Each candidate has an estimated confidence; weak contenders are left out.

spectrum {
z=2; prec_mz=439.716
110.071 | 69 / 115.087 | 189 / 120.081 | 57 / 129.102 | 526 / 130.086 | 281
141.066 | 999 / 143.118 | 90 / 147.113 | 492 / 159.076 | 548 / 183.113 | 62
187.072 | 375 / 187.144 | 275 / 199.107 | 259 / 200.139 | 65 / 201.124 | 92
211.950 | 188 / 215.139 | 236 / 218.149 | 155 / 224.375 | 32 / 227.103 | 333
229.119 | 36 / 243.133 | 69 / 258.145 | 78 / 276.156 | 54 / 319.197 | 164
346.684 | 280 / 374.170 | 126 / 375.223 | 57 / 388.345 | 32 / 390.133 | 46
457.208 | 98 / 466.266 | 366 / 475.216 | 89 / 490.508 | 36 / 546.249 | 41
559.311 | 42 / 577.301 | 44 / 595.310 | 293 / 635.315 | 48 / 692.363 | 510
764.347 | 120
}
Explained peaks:
159.076 a2
129.102 y1-H2O
692.363 y6
147.113 y1
187.072 b2
466.266 y4
227.103 PE internal
595.310 y5
130.086 y1-NH3
346.684 y6^2
199.107 PE-CO internal
319.197 y3
218.149 y2
374.170 PEF internal
201.124 y2-NH3
475.216 PEFT internal
200.139 y2-H2O
120.081 imm F
577.301 y5-H2O
Rank 1: ADPEFTAK (99%)
Formula: C39H59N9O14
Bonds covered: 6 of 7
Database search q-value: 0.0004
Source protein: Uncharacterized protein YrhD (yrhD, O05396)
Observed mass: 877.417 Da
Order taken from the database: A1-D2

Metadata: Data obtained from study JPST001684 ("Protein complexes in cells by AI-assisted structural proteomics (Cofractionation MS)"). Organism: Bacillus subtilis subsp. subtilis str. 168. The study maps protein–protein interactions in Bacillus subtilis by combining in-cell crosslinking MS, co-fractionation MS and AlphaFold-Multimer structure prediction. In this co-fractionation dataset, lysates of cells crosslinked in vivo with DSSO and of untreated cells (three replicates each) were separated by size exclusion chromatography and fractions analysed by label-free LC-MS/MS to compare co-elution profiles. Protease for the digest: trypsin. Instrument for these spectra: Q Exactive.